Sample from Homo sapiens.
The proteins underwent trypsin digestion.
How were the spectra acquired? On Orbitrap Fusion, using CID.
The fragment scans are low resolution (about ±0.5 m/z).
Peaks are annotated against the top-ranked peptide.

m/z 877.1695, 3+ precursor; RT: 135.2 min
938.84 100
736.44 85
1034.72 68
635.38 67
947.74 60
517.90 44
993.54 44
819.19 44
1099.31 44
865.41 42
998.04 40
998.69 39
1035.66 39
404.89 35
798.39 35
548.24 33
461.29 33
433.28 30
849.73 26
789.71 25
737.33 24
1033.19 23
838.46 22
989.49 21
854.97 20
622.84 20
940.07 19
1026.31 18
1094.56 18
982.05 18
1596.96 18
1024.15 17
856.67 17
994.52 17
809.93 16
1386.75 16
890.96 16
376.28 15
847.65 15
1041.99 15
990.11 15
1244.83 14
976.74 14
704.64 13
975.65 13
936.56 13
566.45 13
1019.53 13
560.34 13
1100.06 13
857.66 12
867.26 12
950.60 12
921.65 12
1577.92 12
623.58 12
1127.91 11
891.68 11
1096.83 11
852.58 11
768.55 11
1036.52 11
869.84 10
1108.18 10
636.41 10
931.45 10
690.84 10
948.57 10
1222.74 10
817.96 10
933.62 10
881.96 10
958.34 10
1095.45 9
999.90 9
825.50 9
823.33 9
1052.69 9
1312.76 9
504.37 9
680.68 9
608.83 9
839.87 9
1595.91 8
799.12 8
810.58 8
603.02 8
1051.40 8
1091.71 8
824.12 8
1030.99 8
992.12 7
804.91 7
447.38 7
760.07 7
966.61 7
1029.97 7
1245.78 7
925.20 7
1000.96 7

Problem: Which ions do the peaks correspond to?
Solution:
y1 376.28
y2 433.28
y3 548.24
y4 635.38
y5 736.44
y7 936.56
y8 993.54
y9 1094.56
y10 1222.74
y13 1595.91
y13++ 798.39
y14++ 854.97
y16++ 975.65
b5++ 404.89
b6 921.65
b6++ 461.29
b7 1034.72
b7++ 517.90
b8++ 566.45
b9 1244.83
b10++ 704.64
b11++ 768.55
b12++ 819.19
b13++ 847.65
b14++ 890.96
b15++ 947.74
b16++ 998.04
b18++ 1099.31
b19++ 1127.91
y10-H2O++ 603.02
y16-H2O++ 966.61
b13-H2O++ 838.46
y4 iso1 636.41
y5 iso1 737.33
y8 iso1 994.52
b7 iso1 1035.66
y9 iso1 1095.45
b9 iso1 1245.78

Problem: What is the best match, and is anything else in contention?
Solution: [TMT6plex]-LHSLQLLPIYQTGSLTSDGK[TMT6plex] [0.99]

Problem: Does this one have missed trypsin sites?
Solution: Missed sites: 0.